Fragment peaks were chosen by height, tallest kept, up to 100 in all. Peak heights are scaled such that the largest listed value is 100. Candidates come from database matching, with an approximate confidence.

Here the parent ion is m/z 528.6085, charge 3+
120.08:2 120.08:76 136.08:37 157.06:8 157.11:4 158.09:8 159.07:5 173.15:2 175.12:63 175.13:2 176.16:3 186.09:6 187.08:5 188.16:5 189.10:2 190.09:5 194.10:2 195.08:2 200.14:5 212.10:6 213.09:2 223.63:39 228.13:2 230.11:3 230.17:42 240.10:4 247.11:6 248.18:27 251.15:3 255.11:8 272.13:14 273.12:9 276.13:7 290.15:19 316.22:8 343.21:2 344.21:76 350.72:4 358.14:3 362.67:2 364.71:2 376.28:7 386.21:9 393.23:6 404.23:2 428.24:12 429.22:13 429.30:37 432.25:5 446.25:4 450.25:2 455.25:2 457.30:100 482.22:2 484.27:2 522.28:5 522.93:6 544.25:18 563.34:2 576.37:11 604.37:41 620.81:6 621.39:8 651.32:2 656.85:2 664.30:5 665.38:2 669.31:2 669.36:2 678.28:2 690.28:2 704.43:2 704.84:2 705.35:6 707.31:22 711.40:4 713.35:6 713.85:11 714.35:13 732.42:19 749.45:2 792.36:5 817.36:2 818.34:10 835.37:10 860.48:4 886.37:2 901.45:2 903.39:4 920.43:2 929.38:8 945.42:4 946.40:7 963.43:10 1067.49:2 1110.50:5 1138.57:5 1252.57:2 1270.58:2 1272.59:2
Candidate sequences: {"[TMT6plex]-NLFQQYDRDR": "almost certain, 99%"}
Mods: a TMT 6/10/11-plex tag on the N-terminus; Chemical formula: C66[13C]4H107N20[15N]O21; Monoisotopic mass: 1582.8055 Da; Mass error: -1.1 ppm; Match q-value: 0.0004; Source protein: Peflin (PEF1, Q9UBV8); Observed mass: 1582.804 Da
Assignments: 120.08 = immonium F, 136.08 = immonium Y, 157.11 = y1-H2O, 158.09 = y1-NH3, 175.12 = y1, 223.63 = y3^2, 230.17 = tag ion, 272.13 = y2-H2O, 273.12 = y2-NH3, 276.13 = internal FQ, 290.15 = y2, 316.22 = a1, 344.21 = b1, 362.67 = y5^2, 428.24 = y3-H2O, 429.22 = y3-NH3, 429.30 = a2, 446.25 = y3, 457.30 = b2, 482.22 = y7-NH3^2, 522.93 = parent-NH3^3, 544.25 = y4-NH3, 576.37 = a3, 604.37 = b3, 620.81 = y9^2, 704.43 = a4, 705.35 = b9^2, 707.31 = y5-NH3, 732.42 = b4, 835.37 = y6-NH3, 860.48 = b5, 963.43 = y7-NH3, 1110.50 = y8-NH3, 1138.57 = b7

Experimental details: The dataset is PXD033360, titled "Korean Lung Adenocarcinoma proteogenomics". The sample was obtained from Homo sapiens. Conditions of this sample: material: lung tissue; clinical group: never-smoker lung adenocarcinoma without EGFR or ALK alteration; extract: tryptic peptides, high-pH reversed-phase fraction, global proteome; fraction: 6. Protein digestion was performed with trypsin. Mass spectrometer: Q Exactive. Fragmentation method: HCD.